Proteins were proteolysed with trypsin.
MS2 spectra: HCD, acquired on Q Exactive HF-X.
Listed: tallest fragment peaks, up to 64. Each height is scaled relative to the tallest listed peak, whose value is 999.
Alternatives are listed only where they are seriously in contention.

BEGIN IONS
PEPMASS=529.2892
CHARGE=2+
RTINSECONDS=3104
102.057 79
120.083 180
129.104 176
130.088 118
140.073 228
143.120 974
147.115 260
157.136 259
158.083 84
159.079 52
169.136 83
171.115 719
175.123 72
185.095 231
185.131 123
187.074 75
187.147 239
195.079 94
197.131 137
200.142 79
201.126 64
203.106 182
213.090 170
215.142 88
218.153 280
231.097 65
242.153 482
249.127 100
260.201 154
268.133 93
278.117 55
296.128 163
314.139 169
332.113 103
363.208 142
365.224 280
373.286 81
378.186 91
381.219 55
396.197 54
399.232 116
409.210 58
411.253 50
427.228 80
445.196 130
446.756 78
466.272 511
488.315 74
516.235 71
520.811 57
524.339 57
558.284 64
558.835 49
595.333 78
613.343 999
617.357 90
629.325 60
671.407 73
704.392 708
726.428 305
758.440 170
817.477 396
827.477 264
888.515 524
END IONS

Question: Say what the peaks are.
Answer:
a1: 102.057
imm(F): 120.083
y1-H2O: 129.104
y1-NH3: 130.088
y1: 147.115
y2-H2O: 200.142
y2-NH3: 201.126
a2: 203.106
b2-H2O: 213.090
y2: 218.153
b3-H2O: 314.139
y3: 365.224
int. FTF-H2O: 378.186
int. FTF: 396.197
b4-H2O: 427.228
y4: 466.272
y5-H2O: 595.333
y5: 613.343
y6: 726.428
y7: 827.477

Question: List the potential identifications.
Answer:
* ETTLFTFAK (confidence 99%)